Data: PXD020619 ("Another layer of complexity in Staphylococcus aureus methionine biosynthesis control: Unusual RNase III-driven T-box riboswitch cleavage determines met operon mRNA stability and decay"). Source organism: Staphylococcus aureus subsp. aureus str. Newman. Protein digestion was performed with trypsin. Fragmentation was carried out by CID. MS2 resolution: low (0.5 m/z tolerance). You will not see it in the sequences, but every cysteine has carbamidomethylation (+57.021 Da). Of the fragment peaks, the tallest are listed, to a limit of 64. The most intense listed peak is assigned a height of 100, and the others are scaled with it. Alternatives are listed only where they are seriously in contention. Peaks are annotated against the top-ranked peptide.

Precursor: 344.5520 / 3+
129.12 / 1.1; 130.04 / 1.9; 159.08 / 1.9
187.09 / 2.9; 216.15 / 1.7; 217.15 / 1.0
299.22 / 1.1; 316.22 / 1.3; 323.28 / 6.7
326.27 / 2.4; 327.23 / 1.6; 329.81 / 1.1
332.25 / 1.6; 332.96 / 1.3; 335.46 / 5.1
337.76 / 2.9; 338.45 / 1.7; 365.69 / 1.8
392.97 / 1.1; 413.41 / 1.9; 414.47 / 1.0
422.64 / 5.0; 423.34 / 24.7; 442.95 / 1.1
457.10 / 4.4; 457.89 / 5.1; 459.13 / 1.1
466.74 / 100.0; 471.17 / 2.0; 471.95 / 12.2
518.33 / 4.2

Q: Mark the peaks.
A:
423.34,y7(2+)
466.74,y8(2+)
187.09,b2
457.89,y8-H2O(2+)

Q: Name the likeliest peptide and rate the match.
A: VSDK(+8.01)INVIK(+8.01)
Conf.: high, 90%

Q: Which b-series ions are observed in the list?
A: b2.

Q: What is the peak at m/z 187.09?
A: It is b2 at m/z 187.09: the first 2 residues (VS), charge 1+.

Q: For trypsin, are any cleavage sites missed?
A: It has none.